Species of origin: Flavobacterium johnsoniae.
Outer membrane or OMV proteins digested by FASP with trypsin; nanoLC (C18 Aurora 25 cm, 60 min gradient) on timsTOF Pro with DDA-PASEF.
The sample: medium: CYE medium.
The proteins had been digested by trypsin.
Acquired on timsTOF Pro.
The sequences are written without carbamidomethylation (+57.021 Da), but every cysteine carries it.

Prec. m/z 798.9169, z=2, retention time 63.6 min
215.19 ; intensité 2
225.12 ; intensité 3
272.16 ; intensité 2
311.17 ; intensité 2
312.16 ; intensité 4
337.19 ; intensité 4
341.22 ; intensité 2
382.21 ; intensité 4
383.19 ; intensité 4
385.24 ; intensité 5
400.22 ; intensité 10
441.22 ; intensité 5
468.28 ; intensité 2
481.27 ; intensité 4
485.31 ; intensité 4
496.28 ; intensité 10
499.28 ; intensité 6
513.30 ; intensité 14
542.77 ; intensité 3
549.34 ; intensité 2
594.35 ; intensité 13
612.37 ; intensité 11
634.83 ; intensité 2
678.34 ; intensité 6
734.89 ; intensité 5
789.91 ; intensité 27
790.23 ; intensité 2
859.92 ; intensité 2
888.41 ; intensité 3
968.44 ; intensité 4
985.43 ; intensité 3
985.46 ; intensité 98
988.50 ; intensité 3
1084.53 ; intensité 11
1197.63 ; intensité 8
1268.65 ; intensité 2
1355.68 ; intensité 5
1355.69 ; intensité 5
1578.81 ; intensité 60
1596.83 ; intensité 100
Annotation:
441.22  y3
888.41  y6
985.46  y7
1084.53  y8
542.77  y8(2+)
1197.63  y9
1268.65  y10
634.83  y10(2+)
1355.68  y11
678.34  y11(2+)
734.89  y12(2+)
400.22  b4
513.30  b5
612.37  b6
968.44  y7-NH3
225.12  b2-NH3
312.16  b3-NH3
382.21  b4-H2O
383.19  b4-NH3
496.28  b5-NH3
485.31  a5
789.91  parent-H2O(2+)
1596.83  parent
385.24  internal ISAL
Best match: QISALVPYHFHER
Chance of being right: 99%
Also possible: n/a
Modifications: none
Elemental formula: C74H109N21O19
Intensity explained: 75%
Backbone bonds with an ion: 8 of 12
Order taken from the database: Y8-F10, H11-R13